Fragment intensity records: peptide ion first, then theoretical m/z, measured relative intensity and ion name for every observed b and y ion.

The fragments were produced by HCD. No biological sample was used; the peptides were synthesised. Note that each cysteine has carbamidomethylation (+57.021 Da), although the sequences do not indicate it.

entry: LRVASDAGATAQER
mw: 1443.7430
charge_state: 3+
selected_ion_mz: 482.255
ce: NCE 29
175.12;15 = y_1,
216.61;1 = y_3++,
220.65;1 = b_4++,
252.13;5 = y_4++,
264.17;1 = b_5++,
270.19;4 = b_2,
302.66;21 = y_5++,
304.16;12 = y_2,
321.68;14 = b_6++,
338.17;3 = y_6++,
357.20;13 = b_7++,
366.69;1 = y_7++,
369.26;2 = b_3,
385.71;13 = b_8++,
421.23;5 = b_9++,
432.22;55 = y_3,
440.30;9 = b_4,
471.75;9 = b_10++,
503.26;81 = y_4,
507.27;1 = b_11++,
527.33;8 = b_5,
588.29;1 = y_12++,
604.30;100 = y_5,
642.36;80 = b_6,
675.34;17 = y_6,
713.39;25 = b_7,
732.36;26 = y_7,
770.42;67 = b_8,
803.40;2 = y_8,
841.45;24 = b_9,
942.50;1 = b_10

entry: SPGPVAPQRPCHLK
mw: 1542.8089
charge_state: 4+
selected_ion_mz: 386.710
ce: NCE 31
147.11;23 = y_1,
185.09;38 = b_2,
242.11;12 = b_3,
260.20;15 = y_2,
339.17;13 = b_4,
345.86;15 = y_8+++,
405.72;2 = y_6++,
438.23;41 = b_5,
469.75;12 = y_7++,
509.27;8 = b_6,
518.28;100 = y_8++,
553.80;18 = y_9++,
603.33;8 = y_10++,
654.34;6 = y_5,
810.44;3 = y_6,
938.50;3 = y_7,
1035.55;2 = y_8

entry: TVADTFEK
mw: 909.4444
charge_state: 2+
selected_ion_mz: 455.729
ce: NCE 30
147.11;4 = y_1,
201.12;24 = b_2,
272.16;1 = b_3,
276.16;11 = y_2,
405.21;1 = y_7++,
423.22;7 = y_3,
524.27;20 = y_4,
639.30;11 = y_5,
710.34;100 = y_6,
809.40;6 = y_7

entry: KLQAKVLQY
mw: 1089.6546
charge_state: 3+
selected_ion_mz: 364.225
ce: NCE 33
182.08;100 = y_1,
242.19;13 = b_2,
334.73;16 = b_6++,
370.24;15 = b_3,
391.27;13 = b_7++,
441.28;24 = b_4,
569.38;22 = b_5,
668.45;12 = b_6

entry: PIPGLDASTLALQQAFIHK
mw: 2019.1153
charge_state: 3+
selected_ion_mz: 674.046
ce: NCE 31
147.11;11 = y_1,
211.14;57 = b_2,
284.17;40 = y_2,
308.18;1 = y_5++,
397.26;14 = y_3,
436.24;4 = y_7++,
478.30;1 = b_5,
492.78;6 = y_8++,
528.30;4 = y_9++,
544.32;20 = y_4,
584.85;1 = y_10++,
593.33;1 = b_6,
615.36;26 = y_5,
635.37;2 = y_11++,
678.89;2 = y_12++,
714.40;5 = y_13++,
743.42;30 = y_6,
771.92;5 = y_14++,
828.46;6 = y_15++,
852.45;6 = b_9,
856.97;10 = y_16++,
871.48;31 = y_7,
905.50;100 = y_17++,
984.56;29 = y_8,
1036.57;5 = b_11,
1055.60;32 = y_9,
1168.68;10 = y_10,
1269.73;8 = y_11,
1356.76;6 = y_12,
1427.80;5 = y_13

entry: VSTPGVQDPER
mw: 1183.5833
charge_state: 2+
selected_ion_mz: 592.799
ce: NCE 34
175.12;24 = y_1,
187.11;5 = b_2,
304.16;1 = y_2,
372.19;1 = y_6++,
401.21;100 = y_3,
449.22;92 = y_8++,
499.75;9 = y_9++,
516.24;14 = y_4,
644.30;30 = y_5,
743.37;19 = y_6,
800.39;46 = y_7,
897.44;72 = y_8,
998.49;5 = y_9,
1085.52;6 = y_10

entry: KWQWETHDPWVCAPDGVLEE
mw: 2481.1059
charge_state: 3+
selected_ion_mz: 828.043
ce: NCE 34
148.06;100 = y_1,
277.10;24 = y_2,
390.19;17 = y_3,
443.24;8 = b_3,
556.25;30 = b_8++,
604.78;12 = b_9++,
697.82;31 = b_10++,
747.35;40 = b_11++,
758.36;21 = y_7,
758.36;21 = b_5,
862.88;28 = y_15++,
862.89;28 = b_13++,
996.47;13 = b_7,
997.44;26 = b_16++,
1046.97;10 = b_17++,
1111.50;48 = b_8

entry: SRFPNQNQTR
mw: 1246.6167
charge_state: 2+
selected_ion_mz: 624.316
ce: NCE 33
175.12;29 = y_1,
244.14;29 = b_2,
391.21;17 = b_3,
429.21;33 = y_7++,
486.74;9 = b_8++,
502.75;24 = y_8++,
602.30;25 = b_5,
646.33;9 = y_5,
730.36;19 = b_6,
760.37;22 = y_6,
844.41;14 = b_7,
857.42;100 = y_7,
972.46;12 = b_8,
1004.49;52 = y_8,
1073.51;11 = b_9

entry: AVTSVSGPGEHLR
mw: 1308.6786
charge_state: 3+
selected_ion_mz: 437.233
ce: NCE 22
171.11;35 = b_2,
175.12;2 = y_1,
272.16;6 = b_3,
277.66;1 = y_4++,
288.20;2 = y_2,
306.17;1 = y_5++,
354.69;10 = y_6++,
359.19;1 = b_4,
383.20;15 = y_7++,
425.26;2 = y_3,
426.72;49 = y_8++,
458.26;1 = b_5,
476.25;30 = y_9++,
519.77;25 = y_10++,
545.29;1 = b_6,
554.30;1 = y_4,
570.29;100 = y_11++,
611.33;2 = y_5,
619.83;1 = y_12++,
708.38;7 = y_6,
765.40;7 = y_7,
852.43;13 = y_8,
951.50;2 = y_9,
1038.53;1 = y_10

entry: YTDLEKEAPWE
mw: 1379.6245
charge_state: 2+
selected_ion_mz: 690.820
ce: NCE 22
148.06;21 = y_1,
265.12;39 = b_2,
334.14;16 = y_2,
380.15;21 = b_3,
431.19;93 = y_3,
493.23;11 = b_4,
502.23;10 = y_4,
524.25;19 = b_9++,
558.76;2 = y_9++,
609.29;6 = y_10++,
617.29;32 = b_10++,
622.27;14 = b_5,
750.37;2 = b_6,
759.37;22 = y_6,
879.41;11 = b_7,
888.41;35 = y_7,
950.45;100 = b_8,
1001.49;16 = y_8,
1047.50;15 = b_9,
1116.52;65 = y_9,
1217.57;10 = y_10,
1233.58;20 = b_10

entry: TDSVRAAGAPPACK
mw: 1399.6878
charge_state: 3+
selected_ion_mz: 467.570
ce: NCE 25
147.11;1 = y_1,
217.08;19 = b_2,
238.12;1 = y_4++,
280.15;1 = b_5++,
286.65;55 = y_5++,
304.11;2 = b_3,
307.14;4 = y_2,
315.66;2 = b_6++,
322.17;1 = y_6++,
351.18;2 = b_7++,
378.18;1 = y_3,
379.69;4 = b_8++,
415.21;5 = b_9++,
463.74;2 = b_10++,
475.23;29 = y_4,
499.76;3 = y_10++,
549.30;7 = y_11++,
559.28;1 = b_5,
572.29;46 = y_5,
592.81;100 = y_12++,
630.32;1 = b_6,
643.32;2 = y_6,
650.33;35 = y_13++,
700.34;7 = y_7,
701.36;4 = b_7,
758.38;13 = b_8,
771.38;1 = y_8,
829.42;30 = b_9,
842.42;1 = y_9

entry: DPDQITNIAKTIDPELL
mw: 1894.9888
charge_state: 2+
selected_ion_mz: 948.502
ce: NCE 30
132.10;7 = y_1,
213.09;30 = b_2,
245.19;36 = y_2,
328.11;26 = b_3,
374.23;4 = y_3,
456.17;100 = b_4,
471.28;73 = y_4,
569.26;52 = b_5,
586.31;14 = y_5,
599.31;8 = b_11++,
655.85;4 = b_12++,
670.30;18 = b_6,
713.36;13 = b_13++,
784.35;17 = b_7,
826.41;9 = b_15++,
882.95;8 = b_16++,
897.43;40 = b_8,
928.53;15 = y_8,
968.47;14 = b_9,
999.57;32 = y_9,
1096.56;8 = b_10,
1112.66;7 = y_10,
1197.61;18 = b_11,
1226.70;11 = y_11,
1310.70;28 = b_12,
1327.75;29 = y_12,
1425.72;56 = b_13,
1440.83;9 = y_13,
1651.82;5 = b_15